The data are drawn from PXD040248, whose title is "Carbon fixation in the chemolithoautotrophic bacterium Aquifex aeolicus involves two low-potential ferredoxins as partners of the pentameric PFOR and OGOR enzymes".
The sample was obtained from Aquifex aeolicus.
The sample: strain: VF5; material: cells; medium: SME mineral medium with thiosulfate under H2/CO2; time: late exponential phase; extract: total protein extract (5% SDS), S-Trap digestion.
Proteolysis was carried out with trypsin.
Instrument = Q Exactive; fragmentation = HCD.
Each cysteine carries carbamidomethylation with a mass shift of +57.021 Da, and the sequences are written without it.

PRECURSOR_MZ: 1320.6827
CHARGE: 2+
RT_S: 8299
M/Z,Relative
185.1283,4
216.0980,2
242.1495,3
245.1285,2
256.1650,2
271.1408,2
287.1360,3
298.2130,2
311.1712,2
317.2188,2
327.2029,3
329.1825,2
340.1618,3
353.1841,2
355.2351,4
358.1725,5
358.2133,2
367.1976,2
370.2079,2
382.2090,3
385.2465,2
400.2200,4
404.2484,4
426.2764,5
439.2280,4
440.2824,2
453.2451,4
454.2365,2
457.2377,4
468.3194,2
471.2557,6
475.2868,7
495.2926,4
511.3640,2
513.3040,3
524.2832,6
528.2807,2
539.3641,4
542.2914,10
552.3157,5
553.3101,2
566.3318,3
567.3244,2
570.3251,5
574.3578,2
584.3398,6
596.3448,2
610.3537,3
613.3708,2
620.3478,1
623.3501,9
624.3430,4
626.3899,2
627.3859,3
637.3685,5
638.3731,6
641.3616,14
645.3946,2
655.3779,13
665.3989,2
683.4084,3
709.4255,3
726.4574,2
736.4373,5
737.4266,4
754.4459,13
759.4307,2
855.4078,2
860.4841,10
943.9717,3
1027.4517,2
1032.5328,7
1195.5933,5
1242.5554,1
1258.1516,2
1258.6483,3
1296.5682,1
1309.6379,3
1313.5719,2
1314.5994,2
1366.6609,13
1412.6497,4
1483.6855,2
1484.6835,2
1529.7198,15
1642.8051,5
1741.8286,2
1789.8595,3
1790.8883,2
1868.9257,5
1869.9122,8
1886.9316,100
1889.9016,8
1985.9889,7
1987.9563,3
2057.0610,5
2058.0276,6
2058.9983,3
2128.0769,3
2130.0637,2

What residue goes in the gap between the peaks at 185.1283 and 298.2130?
They sit 113.0847 apart, and that matches leucine or isoleucine (L/I) (residue mass 113.0841).

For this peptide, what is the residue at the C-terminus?
Lysine, written K.

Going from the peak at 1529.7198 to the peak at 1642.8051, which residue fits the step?
The spacing of 113.0853 matches leucine or isoleucine (L/I), whose residue mass is 113.0841.

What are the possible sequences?
LALSQAAVPFIYGNYGDTNAVASGLK (almost certain)

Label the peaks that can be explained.
317.2188 -> y3+, 404.2484 -> y4+, 475.2868 -> y5+, 574.3578 -> y6+, 645.3946 -> y7+, 759.4307 -> y8+, 860.4841 -> y9+, 1032.5328 -> y11+, 1195.5933 -> y12+, 1309.6379 -> y13+, 1366.6609 -> y14+, 1529.7198 -> y15+, 1642.8051 -> y16+, 1789.8595 -> y17+, 1886.9316 -> y18+, 943.9717 -> y18++, 1985.9889 -> y19+, 2128.0769 -> y21+, 185.1283 -> b2+, 298.2130 -> b3+, 385.2465 -> b4+, 513.3040 -> b5+, 584.3398 -> b6+, 655.3779 -> b7+, 754.4459 -> b8+, 627.3859 -> y7-H2O+, 1868.9257 -> y18-H2O+, 1869.9122 -> y18-NH3+, 495.2926 -> b5-H2O+, 566.3318 -> b6-H2O+, 637.3685 -> b7-H2O+, 736.4373 -> b8-H2O+, 737.4266 -> b8-NH3+, 216.0980 -> int SQ, 242.1495 -> int AAV, 245.1285 -> int PF, 271.1408 -> int QAA, 287.1360 -> int SQA, 311.1712 -> int LSQ-H2O, 329.1825 -> int LSQ, 358.1725 -> int SQAA, 358.2133 -> int PFI, 370.2079 -> int QAAV, 400.2200 -> int ALSQ

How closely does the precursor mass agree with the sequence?
The calculated m/z is 1320.6870, so the error is -3.3 ppm.

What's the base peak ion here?
m/z 1886.9316 corresponds to y18+, i.e. the last 18 residues (PFIYGNYGDTNAVASGLK), charge 1+.

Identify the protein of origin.
Ferredoxin oxidoreductase beta subunit (forB2, O67230), residues 84 to 109.

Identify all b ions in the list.
b2, b3, b4, b5, b6, b7 and b8.